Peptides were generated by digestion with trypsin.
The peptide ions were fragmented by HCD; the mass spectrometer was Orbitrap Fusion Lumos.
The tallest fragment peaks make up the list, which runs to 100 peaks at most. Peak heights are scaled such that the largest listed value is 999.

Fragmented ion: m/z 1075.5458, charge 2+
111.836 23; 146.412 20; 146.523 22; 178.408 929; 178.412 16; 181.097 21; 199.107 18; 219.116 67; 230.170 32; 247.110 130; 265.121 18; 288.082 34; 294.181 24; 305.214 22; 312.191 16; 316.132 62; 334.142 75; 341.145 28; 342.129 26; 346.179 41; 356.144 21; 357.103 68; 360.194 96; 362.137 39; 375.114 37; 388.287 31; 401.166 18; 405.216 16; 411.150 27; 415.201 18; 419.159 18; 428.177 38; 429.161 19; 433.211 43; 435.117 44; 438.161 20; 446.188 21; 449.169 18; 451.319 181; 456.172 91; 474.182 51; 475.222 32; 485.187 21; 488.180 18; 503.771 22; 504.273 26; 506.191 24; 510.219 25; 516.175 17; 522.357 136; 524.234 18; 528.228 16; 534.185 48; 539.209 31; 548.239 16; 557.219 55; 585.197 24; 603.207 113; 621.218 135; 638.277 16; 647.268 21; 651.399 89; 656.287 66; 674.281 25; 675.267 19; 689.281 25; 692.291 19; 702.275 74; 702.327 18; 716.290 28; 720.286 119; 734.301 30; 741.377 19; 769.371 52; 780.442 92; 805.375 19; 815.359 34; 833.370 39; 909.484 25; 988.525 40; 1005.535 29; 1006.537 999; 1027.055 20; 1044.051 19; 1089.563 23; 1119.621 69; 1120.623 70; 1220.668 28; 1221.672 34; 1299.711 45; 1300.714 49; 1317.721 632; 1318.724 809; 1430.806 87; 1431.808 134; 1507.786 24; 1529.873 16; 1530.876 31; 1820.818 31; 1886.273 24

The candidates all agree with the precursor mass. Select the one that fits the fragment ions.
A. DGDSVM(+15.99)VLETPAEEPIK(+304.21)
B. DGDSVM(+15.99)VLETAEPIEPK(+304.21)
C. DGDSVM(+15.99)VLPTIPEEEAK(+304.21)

C
How many b and y ions does each candidate match? 10 for A, 10 for B and 17 for C.

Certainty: firm, 99%
Ion assignments: y1 (451.319); y2 (522.357); y3 (651.399); y4 (780.442); y5 (909.484); y6 (1006.537); y7 (1119.621); y8 (1220.668); y9 (1317.721); y10 (1430.806); y11 (1529.873); b3 (288.082); b4 (375.114); b5 (474.182); b6 (621.218); b7 (720.286); b8 (833.370); y6-H2O (988.525); y9-H2O (1299.711); b4-H2O (357.103); b5-H2O (456.172); b6-CH4SO (557.219); b6-H2O (603.207); b7-CH4SO (656.287); b7-H2O (702.275); b8-CH4SO (769.371); b8-H2O (815.359); a5 (446.188); a7 (692.291); a8 (805.375); int(PT-H2O) (181.097); int(PT) (199.107); int(VM(+15.99)-CO) (219.116); int(VM(+15.99)) (247.110); int(LPT-H2O) (294.181); int(LPT) (312.191); int(SVM(+15.99)-H2O) (316.132); int(SVM(+15.99)) (334.142); int(VM(+15.99)V) (346.179); int(PEE) (356.144); int(M(+15.99)VL) (360.194); int(SVM(+15.99)V) (433.211); int(DSVM(+15.99)) (449.169); int(PEEE) (485.187); tag ion (305.214); y7 13C (1120.623); y8 13C (1221.672); y9-H2O 13C (1300.714); y9 13C (1318.724); y10 13C (1431.808)